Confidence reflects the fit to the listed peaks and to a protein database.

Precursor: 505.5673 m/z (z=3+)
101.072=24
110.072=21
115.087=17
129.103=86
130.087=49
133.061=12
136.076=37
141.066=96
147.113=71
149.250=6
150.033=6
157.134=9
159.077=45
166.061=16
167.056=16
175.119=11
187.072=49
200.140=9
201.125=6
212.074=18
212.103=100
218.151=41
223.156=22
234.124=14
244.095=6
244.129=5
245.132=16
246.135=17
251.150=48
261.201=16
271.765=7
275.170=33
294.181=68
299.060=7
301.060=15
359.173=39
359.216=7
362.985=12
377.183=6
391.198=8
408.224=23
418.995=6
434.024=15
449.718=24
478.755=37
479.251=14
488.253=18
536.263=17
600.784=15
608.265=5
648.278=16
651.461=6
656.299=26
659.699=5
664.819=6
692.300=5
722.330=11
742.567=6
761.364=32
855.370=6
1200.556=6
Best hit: ADQEDYRQYQAK
Match confidence: 0.99
Formula: C64H95N19O24
Mass error: +0.2 ppm
Explained intensity: 38%
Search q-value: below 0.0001
Protein: Small ribosomal subunit protein bS1 homolog (ypfD, P38494)
Protein positions: 350-361
Species: Bacillus subtilis
Ion assignments: immonium Q at 101.072, y_1-H2O at 129.103, y_1-NH3 at 130.087, immonium Y at 136.076, y_1 at 147.113, a_2 at 159.077, b_2 at 187.072, y_2-H2O at 200.140, y_2-NH3 at 201.125, y_2 at 218.151, y_7++ at 478.755, y_8++ at 536.263, y_9++ at 600.784, y_10-NH3++ at 656.299, y_10++ at 664.819, y_11++ at 722.330, y_9 at 1200.556

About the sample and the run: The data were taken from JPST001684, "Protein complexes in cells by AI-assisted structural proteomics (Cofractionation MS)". Species: Bacillus subtilis subsp. subtilis str. 168. Experimental condition: strain: 168. Cleavage enzyme: trypsin. Acquired on Q Exactive.